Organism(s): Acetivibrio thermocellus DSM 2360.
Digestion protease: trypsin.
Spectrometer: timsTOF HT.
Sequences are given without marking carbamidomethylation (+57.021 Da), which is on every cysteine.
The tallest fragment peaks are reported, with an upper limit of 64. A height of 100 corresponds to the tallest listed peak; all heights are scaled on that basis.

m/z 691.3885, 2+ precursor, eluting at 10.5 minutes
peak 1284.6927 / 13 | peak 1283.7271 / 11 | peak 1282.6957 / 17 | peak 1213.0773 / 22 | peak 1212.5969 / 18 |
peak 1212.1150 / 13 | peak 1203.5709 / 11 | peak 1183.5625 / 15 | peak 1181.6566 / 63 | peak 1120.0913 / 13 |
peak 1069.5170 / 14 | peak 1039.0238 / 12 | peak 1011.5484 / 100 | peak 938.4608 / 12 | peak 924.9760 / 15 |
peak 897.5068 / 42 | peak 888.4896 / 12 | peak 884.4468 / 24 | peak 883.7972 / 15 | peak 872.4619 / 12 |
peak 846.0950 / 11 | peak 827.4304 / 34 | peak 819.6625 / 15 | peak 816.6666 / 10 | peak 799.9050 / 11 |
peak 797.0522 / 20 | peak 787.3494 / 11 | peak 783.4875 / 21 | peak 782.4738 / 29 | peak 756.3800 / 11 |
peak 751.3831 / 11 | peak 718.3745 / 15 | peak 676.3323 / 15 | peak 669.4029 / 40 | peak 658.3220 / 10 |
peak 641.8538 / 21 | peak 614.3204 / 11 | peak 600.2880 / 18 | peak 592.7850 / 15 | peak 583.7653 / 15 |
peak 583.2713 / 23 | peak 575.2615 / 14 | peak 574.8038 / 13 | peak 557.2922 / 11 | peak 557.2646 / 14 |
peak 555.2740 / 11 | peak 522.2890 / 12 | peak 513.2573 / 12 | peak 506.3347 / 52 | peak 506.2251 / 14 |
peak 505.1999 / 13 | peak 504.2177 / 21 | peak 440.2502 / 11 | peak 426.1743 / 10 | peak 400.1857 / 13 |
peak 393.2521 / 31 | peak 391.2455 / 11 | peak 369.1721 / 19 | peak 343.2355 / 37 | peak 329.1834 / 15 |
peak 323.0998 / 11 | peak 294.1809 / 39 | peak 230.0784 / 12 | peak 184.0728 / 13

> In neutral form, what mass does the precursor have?
Neutral mass = 2 × (m/z − 1.00728) = 1380.762 Da.

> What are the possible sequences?
VTGINDLYLVFK (0.99)

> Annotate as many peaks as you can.
1011.5484 -> y8, 1181.6566 -> y10, 506.3347 -> y4, 897.5068 -> y7, 669.4029 -> y5, 294.1809 -> y2, 393.2521 -> y3, 782.4738 -> y6, 583.2713 -> b6-NH3, 641.8538 -> y11++, 600.2880 -> b6, 1282.6957 -> y11, 506.2251 -> internal-NDLY, 440.2502 -> y7-H2O++